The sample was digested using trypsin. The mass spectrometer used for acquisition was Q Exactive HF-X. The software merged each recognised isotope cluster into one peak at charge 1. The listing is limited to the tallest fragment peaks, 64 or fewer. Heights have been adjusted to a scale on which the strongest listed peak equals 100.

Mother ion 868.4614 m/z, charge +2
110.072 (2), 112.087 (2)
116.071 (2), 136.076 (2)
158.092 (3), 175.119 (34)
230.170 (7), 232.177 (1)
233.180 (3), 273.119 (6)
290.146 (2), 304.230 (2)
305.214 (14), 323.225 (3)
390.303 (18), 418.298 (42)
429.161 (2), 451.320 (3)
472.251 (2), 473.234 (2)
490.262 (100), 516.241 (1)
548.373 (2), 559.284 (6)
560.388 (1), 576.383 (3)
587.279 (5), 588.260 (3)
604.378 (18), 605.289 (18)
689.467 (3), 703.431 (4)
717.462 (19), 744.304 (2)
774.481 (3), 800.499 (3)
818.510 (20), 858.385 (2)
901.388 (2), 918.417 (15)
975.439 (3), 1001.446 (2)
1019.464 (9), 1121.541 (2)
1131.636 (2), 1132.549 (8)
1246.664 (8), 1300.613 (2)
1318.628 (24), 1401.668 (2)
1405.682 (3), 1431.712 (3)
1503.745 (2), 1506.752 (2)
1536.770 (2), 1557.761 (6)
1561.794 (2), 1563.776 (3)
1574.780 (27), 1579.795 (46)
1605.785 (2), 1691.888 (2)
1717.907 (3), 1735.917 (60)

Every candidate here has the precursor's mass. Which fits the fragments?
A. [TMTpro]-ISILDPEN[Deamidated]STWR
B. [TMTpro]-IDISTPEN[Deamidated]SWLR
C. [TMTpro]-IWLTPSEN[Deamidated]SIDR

Select C ([TMTpro]-IWLTPSEN[Deamidated]SIDR). Series b and y, matched ions: 4 for A, 4 for B and 15 for C.

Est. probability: 99%
Fragment matches:
ion	m/z
y1	175.119
y2	290.146
y4	490.262
y5	605.289
y8	918.417
y9	1019.464
y10	1132.549
y11	1318.628
b1	418.298
b2	604.378
b3	717.462
b4	818.510
b7	1131.636
b8	1246.664
b11	1561.794
y1-NH3	158.092
y2-NH3	273.119
y4-H2O	472.251
y4-NH3	473.234
y5-H2O	587.279
y5-NH3	588.260
y8-NH3	901.388
y9-H2O	1001.446
y11-H2O	1300.613
b4-H2O	800.499
a1	390.303
a2	576.383
a3	689.467
precursor	1735.917
internal PSEN[Deamidated]	429.161
imm R-NH3	112.087
whole tag	305.214